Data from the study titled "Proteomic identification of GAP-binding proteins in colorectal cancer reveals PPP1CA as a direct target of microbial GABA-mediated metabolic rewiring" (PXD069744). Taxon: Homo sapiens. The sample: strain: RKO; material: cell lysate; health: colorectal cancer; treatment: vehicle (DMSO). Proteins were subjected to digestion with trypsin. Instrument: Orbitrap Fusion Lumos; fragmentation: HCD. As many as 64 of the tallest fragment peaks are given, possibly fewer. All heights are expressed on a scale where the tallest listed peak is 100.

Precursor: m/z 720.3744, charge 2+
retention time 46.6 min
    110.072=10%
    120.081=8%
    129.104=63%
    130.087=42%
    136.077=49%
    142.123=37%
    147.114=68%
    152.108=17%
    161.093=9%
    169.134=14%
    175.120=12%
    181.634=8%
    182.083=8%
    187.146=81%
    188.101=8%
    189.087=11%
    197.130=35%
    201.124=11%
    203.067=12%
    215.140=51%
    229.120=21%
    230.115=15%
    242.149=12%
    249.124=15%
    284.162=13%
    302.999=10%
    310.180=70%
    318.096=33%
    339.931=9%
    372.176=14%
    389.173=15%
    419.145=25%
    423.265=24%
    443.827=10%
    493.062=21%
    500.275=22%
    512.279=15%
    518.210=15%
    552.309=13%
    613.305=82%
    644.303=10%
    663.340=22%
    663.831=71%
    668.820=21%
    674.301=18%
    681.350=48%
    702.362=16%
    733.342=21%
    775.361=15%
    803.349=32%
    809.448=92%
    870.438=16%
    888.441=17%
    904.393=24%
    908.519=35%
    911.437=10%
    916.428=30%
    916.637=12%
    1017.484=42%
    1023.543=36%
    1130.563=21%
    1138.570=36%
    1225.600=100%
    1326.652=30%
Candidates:
1. LTSDDVKEQ(+0.98)IYK - 0.99
Elemental formula: C63H102N14O24 | Calculated monoisotopic mass: 1438.7191 Da | Explained intensity: 72% | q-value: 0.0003 | Protein: Small ribosomal subunit protein uS15 (RPS13, P62277) | Location: 28-39 | Organism: Homo sapiens | Observed mass: 1438.734 Da | Order not fixed by the main ion series: none
Peak assignments: y10 = 1225.600; y6 = 809.448; y10++ = 613.305; a2 = 187.146; y11++ = 663.831; y2 = 310.180; y1 = 147.114; y1-H2O = 129.104; b2 = 215.140; Y immonium = 136.077; y5 = 681.350; y1-NH3 = 130.087; b9 = 1017.484; y9 = 1138.570; y8 = 1023.543; b2-H2O = 197.130; y7 = 908.519; int SDD = 318.096; y11 = 1326.652; int TSDD = 419.145; y3 = 423.265; int KEQ(+0.98)I = 500.275; y5-H2O = 663.340; b10 = 1130.563; b8 = 888.441; b8-H2O = 870.438; y8++ = 512.279; y4 = 552.309; b3-H2O = 284.162; int SD = 203.067; int TS = 189.087; int TS-CO = 161.093